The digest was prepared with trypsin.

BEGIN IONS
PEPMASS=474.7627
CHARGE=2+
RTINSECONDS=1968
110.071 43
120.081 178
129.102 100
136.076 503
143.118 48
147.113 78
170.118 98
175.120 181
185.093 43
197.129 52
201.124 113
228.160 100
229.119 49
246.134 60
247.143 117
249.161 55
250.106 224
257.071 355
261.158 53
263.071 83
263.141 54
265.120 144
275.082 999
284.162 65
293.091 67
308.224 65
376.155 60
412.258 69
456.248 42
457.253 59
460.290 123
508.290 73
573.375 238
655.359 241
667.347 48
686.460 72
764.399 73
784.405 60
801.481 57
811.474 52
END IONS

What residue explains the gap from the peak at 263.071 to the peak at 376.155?
They sit 113.084 apart, and that matches leucine or isoleucine (L/I) (residue mass 113.084).

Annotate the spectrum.
175.120 -> y1 +R, 460.290 -> y4 +TAI, 573.375 -> y5 +L, 686.460 -> y6 +I, 801.481 -> y7 +D, 263.071 -> b2 +M(ox)D, 376.155 -> b3 +I

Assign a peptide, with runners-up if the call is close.
* M(ox)DILTAIR | 99%

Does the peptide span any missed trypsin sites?
Zero missed sites.

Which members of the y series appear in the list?
y1, y4, y5, y6 and y7.